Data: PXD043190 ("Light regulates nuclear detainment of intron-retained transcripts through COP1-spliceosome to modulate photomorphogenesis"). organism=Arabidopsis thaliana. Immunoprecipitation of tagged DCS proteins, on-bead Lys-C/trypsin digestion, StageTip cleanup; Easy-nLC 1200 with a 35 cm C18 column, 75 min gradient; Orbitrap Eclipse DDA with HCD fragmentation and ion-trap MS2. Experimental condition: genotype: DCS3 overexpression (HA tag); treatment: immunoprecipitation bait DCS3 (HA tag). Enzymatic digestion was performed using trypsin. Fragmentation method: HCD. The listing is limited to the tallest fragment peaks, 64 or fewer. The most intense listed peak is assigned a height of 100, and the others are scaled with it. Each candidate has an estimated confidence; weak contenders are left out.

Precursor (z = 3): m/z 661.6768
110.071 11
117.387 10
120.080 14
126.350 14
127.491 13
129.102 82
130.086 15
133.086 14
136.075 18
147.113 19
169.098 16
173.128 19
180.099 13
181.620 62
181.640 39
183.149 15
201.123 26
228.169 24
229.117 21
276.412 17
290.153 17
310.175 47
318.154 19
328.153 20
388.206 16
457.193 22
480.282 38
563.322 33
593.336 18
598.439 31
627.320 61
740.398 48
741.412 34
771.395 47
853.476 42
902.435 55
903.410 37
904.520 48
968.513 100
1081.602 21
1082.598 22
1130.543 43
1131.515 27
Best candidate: VKPETESMIDLLM(+15.99)GIYK
Match confidence: almost certain
Formula: C88H147N19O28S2 | Backbone bonds with an ion: 10 of 16 | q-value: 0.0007 | Observed mass: 1982.009 Da | Order taken from the database: V1-K2, P3-S7, G14-I15
Labelled peaks:
| m/z | ion |
|---|---|
| 968.513 | y8 |
| 129.102 | y1-H2O |
| 627.320 | y5 |
| 902.435 | b8 |
| 740.398 | y6 |
| 904.520 | y8-CH4SO |
| 310.175 | y2 |
| 771.395 | b7 |
| 1130.543 | b10 |
| 853.476 | y7 |
| 480.282 | y4 |
| 563.322 | y5-CH4SO |
| 201.123 | int ID-CO |
| 228.169 | b2 |
| 457.193 | int PETE |
| 1082.598 | y9 isotope |
| 1081.602 | y9 |
| 229.117 | int ID |
| 328.153 | int PET |
| 147.113 | y1 |
| 136.075 | imm(Y) |
| 130.086 | y1-NH3 |